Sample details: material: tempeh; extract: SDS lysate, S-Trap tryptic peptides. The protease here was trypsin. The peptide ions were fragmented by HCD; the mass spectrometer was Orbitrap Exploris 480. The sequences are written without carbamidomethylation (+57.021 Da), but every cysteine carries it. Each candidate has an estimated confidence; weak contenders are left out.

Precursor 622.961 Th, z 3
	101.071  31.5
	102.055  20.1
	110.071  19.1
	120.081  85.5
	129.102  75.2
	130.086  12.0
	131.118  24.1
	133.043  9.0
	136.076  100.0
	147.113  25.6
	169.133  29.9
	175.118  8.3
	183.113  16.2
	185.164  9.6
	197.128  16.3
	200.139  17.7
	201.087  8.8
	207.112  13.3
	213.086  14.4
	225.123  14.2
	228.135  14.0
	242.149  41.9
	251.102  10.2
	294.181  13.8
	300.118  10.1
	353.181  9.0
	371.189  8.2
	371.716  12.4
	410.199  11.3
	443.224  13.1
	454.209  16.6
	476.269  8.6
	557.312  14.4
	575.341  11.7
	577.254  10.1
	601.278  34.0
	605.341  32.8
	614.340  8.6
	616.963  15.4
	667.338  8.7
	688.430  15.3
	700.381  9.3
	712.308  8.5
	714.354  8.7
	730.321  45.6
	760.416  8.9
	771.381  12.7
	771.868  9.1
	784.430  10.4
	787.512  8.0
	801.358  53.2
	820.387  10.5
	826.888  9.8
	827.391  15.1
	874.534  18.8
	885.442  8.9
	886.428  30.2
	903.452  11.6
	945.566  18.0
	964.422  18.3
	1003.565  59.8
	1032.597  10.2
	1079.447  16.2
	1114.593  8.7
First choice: QVVKDFADYAEFCFK (confident, 99%)
Calculated mass: 1865.8658 Da
Intensity explained: 53%
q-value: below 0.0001
Residues whose order the peaks leave open: Q1-V2, V3-A7
Peak identities: a1 (101.07) | immonium E (102.06) | immonium F (120.08) | y1-H2O (129.10) | y1-NH3 (130.09) | immonium C(cam) (133.04) | immonium Y (136.08) | y1 (147.11) | a2 (200.14) | internal-AE (201.09) | b2 (228.14) | y2 (294.18) | b8-H2O 2+ (443.22) | y3 (454.21) | y4 (601.28) | precursor-H2O 3+ (616.96) | y5-H2O (712.31) | y5 (730.32) | y6 (801.36) | b8-H2O (885.44) | b8-NH3 (886.43) | b8 (903.45) | y7 (964.42) | y8 (1079.45)